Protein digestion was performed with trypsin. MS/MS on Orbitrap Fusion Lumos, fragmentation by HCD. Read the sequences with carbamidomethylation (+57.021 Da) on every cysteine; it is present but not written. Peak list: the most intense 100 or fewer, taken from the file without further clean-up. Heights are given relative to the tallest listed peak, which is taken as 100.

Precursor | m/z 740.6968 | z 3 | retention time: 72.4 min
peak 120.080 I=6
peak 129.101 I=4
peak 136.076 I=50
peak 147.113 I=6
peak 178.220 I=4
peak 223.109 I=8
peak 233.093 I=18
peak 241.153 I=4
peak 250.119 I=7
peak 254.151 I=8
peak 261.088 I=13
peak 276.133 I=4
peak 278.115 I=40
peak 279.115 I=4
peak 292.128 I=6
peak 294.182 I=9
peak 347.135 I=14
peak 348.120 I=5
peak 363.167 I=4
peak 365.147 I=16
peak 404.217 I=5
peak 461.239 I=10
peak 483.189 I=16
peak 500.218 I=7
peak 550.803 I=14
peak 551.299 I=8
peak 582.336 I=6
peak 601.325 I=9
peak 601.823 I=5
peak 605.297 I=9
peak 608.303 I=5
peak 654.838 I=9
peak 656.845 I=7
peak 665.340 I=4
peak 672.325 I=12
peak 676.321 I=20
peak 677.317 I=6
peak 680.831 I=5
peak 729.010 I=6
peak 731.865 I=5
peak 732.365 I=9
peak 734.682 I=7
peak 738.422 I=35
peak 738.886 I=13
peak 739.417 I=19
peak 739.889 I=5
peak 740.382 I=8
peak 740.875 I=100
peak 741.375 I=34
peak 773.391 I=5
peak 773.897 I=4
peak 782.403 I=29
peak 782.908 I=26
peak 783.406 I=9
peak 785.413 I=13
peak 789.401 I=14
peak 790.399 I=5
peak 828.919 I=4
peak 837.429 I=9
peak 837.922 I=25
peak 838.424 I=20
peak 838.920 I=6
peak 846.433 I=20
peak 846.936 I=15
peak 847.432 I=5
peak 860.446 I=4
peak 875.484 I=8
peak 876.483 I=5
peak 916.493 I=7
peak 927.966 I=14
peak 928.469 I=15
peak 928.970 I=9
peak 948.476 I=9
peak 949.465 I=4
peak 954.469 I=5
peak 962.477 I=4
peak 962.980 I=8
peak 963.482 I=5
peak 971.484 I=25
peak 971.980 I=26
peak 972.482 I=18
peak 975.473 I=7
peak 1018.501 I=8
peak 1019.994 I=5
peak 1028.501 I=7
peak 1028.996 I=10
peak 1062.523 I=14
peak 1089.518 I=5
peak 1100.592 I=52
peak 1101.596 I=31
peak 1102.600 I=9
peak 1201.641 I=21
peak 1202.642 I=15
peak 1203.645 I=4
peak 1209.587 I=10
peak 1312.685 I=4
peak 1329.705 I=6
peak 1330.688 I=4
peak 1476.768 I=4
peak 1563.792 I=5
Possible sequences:
  NHPEPTLTQLNDALGGNLCR (prob. 90%)
Mods: only the fixed ones | Molecular formula: C92H150N30O32S | Intensity explained: 10% | Bonds covered: 6 of 19 | Precursor neutral mass: 2219.069 Da | Residues whose order the peaks leave open: N1-L7, T8-Q9, A13-L14, G15-R20
Marked peaks: b12-NH3++ at 672.325 | y6 at 676.321 | b12++ at 680.831 | precursor-H2O+++ at 734.682 | b7 at 789.401 | b7 13C at 790.399 | y8 at 860.446 | y17-NH3++ at 927.966 | y17-NH3++ 13C at 928.469 | y17-NH3++ 13C2 at 928.970 | y9 at 975.473 | b9 at 1018.501 | y10 at 1089.518
Apparently also in the isolation window: YNSYQSFQTPQHPSFLFK [z=3] - y1 at 147.113 | b2 at 278.115 | y2 at 294.182 | b3 at 365.147 | y6 at 738.422 | y7 at 875.484 | y9 at 1100.592 | y10 at 1201.641 | y11 at 1329.705 | y12 at 1476.768